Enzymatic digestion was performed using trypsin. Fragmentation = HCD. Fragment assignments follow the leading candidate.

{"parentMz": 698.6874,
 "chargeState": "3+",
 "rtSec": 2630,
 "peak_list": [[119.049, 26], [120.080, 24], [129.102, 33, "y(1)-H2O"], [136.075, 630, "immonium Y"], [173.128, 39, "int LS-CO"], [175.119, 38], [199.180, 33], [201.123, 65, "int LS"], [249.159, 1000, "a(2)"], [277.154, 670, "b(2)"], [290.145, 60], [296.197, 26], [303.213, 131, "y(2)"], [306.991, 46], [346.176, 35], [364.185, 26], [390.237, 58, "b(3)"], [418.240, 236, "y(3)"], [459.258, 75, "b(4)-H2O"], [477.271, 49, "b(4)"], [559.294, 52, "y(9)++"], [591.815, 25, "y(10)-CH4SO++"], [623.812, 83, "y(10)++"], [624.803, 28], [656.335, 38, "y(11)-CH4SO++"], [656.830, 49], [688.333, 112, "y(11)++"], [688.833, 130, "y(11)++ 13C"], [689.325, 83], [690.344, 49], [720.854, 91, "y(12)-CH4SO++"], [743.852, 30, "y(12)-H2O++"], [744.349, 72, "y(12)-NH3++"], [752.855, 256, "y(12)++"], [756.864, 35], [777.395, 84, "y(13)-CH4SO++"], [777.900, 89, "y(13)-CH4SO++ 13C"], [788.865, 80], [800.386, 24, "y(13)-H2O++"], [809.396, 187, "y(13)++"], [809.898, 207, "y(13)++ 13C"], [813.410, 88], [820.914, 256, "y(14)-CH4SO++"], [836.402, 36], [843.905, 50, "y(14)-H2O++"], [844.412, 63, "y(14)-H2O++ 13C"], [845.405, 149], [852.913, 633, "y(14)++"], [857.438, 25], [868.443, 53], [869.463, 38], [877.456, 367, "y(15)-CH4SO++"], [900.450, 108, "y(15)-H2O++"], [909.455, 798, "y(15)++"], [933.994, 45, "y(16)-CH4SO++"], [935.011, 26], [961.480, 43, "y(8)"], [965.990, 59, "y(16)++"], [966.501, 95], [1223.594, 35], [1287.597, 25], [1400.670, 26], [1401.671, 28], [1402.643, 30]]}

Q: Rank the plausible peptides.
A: YLLSLEEERPALM[+15.9949]DDRK, probability 99%

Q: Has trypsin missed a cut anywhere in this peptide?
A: 1 altogether: after R16.